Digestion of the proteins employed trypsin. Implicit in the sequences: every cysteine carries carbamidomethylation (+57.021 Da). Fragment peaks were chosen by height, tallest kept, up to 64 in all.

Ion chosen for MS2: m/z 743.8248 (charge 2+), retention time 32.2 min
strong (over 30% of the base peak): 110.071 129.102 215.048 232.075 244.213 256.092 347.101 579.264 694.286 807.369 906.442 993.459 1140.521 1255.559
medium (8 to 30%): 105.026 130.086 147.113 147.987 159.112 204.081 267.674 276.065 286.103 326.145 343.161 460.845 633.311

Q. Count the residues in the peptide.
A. Residue count: 13.

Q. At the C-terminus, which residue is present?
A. Lysine, symbol K.

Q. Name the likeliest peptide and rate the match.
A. ACDFSVLDSDETK (high, 99%)

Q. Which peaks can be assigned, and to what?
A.
- 232.075: b2
- 347.101: b3
- 807.369: y7
- 694.286: y6
- 1140.521: y10
- 993.459: y9
- 906.442: y8
- 129.102: y1-18
- 1255.559: y11
- 579.264: y5
- 276.065: int(CD)
- 147.113: y1
- 204.081: a2
- 130.086: y1-17